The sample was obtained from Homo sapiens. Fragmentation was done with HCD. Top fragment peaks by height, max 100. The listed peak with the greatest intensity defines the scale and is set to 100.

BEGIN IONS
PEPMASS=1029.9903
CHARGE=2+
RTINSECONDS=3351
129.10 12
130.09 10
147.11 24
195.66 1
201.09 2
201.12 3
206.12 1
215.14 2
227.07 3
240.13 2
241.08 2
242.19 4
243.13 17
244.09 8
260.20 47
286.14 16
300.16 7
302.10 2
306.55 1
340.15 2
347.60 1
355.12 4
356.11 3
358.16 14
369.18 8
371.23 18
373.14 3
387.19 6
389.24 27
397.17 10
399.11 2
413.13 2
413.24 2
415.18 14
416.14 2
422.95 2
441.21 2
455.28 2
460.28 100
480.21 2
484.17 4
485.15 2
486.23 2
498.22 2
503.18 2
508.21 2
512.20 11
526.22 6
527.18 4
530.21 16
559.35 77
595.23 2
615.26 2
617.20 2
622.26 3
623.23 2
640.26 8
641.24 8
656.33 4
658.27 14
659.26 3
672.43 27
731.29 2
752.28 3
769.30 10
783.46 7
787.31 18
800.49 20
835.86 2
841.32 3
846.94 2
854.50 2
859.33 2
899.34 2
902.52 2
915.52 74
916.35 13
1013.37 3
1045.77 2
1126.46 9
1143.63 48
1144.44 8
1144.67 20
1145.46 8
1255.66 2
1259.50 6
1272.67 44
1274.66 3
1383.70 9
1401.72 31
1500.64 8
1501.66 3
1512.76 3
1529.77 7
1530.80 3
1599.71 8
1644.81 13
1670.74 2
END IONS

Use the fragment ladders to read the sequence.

The precursor at m/z 1029.9903 with charge 2+ has a neutral mass of 2057.966 Da.

y ladder, starting at 19.018 for water plus a proton, read from the C-terminus:
y1 147.11: +128.09 = K
y2 260.20: +113.09 = L/I
y3 389.24: +129.04 = E
y4 460.28: +71.04 = A
y5 559.35: +99.07 = V
y6 672.43: +113.08 = L/I
y7 800.49: +128.06 = Q
y8 915.52: +115.03 = D
y10 1143.63: +228.11 = a gap (could be D + L/I, or E + V, or M + P, in either order)
y11 1272.67: +129.04 = E
y12 1401.72: +129.05 = E
y13 1529.77: +128.05 = Q
y14 1644.81: +115.04 = D
Final y -> MH+: 414.16 = a gap, not read here

The b series is read from the N-terminus and starts from a proton (1.007):
b ion 286.14: +285.13 = a gap (could be E + R, or V + W, in either order)
b ion 415.18: +129.04 = E
b ion 530.21: +115.03 = D
b ion 658.27: +128.06 = Q
b ion 787.31: +129.04 = E
b ion 916.35: +129.04 = E
b ion 1259.50: +343.15 = a gap, not read here
b ion 1500.64: +241.14 = a gap (could be L/I + Q, in either order)
b ion 1599.71: +99.07 = V
b ion 1670.74: +71.03 = A
Difference between MH+ less water and the last b ion: 370.22 = a gap, not read here

Combined: [gap 285.13]EDQEE[gap 228.11]DQLVAELK. These steps give only the mass of each gap. Mass does not tell L from I, so L stands for either.

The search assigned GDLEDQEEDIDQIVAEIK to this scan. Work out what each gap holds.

GDL accounts for the 285.13 gap (calc. 285.132).
DI accounts for the 228.11 gap (calc. 228.111).
Calculated mass 2057.964 Da; observed 2057.966 Da.

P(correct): 0.99
Fragment ions: y1 (147.11), y2 (260.20), y3 (389.24), y4 (460.28), y5 (559.35), y6 (672.43), y7 (800.49), y8 (915.52), y10 (1143.63), y11 (1272.67), y12 (1401.72), y13 (1529.77), y14 (1644.81), b3 (286.14), b4 (415.18), b5 (530.21), b6 (658.27), b7 (787.31), b8 (916.35), b11 (1259.50), b13 (1500.64), b14 (1599.71), b15 (1670.74), y1-H2O (129.10), y1-NH3 (130.09), y2-H2O (242.19), y3-H2O (371.23), y7-NH3 (783.46), y12-H2O (1383.70), b4-H2O (397.17), b5-H2O (512.20), b6-H2O (640.26), b6-NH3 (641.24), b7-H2O (769.30), b9-H2O (1013.37), b10-H2O (1126.46), a4 (387.19), internal-AE (201.09), internal-LE-CO (215.14), internal-LE (243.13), internal-DQ (244.09), internal-VAE (300.16), internal-DLE-H2O (340.15), internal-EDQ-H2O (355.12), internal-DLE (358.16), internal-EDQ (373.14), internal-IVAE (413.24)